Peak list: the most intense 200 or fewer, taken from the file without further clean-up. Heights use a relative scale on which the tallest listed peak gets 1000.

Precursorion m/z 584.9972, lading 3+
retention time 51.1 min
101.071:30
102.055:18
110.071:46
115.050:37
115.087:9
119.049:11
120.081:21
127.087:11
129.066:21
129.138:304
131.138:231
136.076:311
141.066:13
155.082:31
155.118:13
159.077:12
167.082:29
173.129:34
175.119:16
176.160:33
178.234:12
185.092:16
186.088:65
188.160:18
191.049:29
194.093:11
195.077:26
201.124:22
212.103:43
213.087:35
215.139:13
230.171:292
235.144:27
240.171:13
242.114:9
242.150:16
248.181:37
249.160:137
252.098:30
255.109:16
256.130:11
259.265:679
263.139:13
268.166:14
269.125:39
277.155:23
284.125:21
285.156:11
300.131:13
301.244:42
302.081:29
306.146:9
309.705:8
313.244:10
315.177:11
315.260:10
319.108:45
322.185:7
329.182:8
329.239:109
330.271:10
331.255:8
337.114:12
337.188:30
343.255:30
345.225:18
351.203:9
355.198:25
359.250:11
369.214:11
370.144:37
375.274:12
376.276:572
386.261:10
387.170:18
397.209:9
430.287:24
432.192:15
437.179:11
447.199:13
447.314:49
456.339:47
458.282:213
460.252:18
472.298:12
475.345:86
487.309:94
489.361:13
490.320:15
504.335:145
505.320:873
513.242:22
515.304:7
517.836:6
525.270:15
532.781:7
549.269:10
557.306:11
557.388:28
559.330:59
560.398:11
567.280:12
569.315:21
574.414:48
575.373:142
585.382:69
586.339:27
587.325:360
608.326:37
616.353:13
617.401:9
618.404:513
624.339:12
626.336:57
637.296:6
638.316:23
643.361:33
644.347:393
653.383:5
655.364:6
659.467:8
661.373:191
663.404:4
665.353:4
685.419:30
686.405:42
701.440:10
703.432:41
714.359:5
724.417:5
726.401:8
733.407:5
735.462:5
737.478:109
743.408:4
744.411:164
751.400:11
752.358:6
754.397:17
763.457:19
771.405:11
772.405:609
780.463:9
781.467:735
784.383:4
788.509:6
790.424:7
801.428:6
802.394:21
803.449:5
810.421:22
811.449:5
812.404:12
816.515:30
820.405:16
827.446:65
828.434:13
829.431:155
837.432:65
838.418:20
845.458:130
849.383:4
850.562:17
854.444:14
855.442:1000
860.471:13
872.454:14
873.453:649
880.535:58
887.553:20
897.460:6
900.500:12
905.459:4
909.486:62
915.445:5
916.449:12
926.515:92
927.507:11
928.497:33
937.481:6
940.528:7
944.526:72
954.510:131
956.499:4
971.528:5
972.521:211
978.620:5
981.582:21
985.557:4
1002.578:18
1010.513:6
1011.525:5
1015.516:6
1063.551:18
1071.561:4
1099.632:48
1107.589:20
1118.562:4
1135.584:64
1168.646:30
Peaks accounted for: {"376.276": "y1", "505.320": "y2", "618.404": "y3", "309.705": "y3^2", "781.467": "y4", "880.535": "y5", "981.582": "y6", "329.239": "b1", "458.282": "b2", "587.325": "b3", "644.347": "b4", "772.405": "b5", "873.453": "b6", "972.521": "b7", "1135.584": "b8", "359.250": "y1-NH3", "487.309": "y2-H2O", "763.457": "y4-H2O", "569.315": "b3-H2O", "626.336": "b4-H2O", "754.397": "b5-H2O", "855.442": "b6-H2O", "954.510": "b7-H2O", "1118.562": "b8-NH3", "301.244": "a1", "430.287": "a2", "559.330": "a3", "616.353": "a4", "744.411": "a5", "845.458": "a6", "944.526": "a7", "1107.589": "a8", "173.129": "TV-CO internal", "186.088": "GQ internal", "201.124": "TV internal", "235.144": "VY-CO internal", "249.160": "YI-CO internal", "263.139": "VY internal", "277.155": "YI internal", "329.182": "QTV internal", "101.071": "imm Q", "102.055": "imm E", "136.076": "imm Y", "230.171": "tag ion", "129.138": "reporter", "131.138": "reporter"}
Best match: [TMT6plex]-VEEGQTVYIEK[TMT6plex]
Probability: 99%
Modifications: a TMT 6/10/11-plex tag on the N-terminus and a TMT 6/10/11-plex tag on K11 | Mass error: -0.8 ppm | Cleavages seen: 10 of 10 | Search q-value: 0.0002 | Protein match: Large ribosomal subunit protein bL21 (rplU, P26908)

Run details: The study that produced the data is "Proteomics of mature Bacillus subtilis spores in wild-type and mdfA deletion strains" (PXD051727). The analysed material came from Bacillus subtilis PY79. The digestion used trypsin. Measurements were performed with Orbitrap Fusion as the instrument.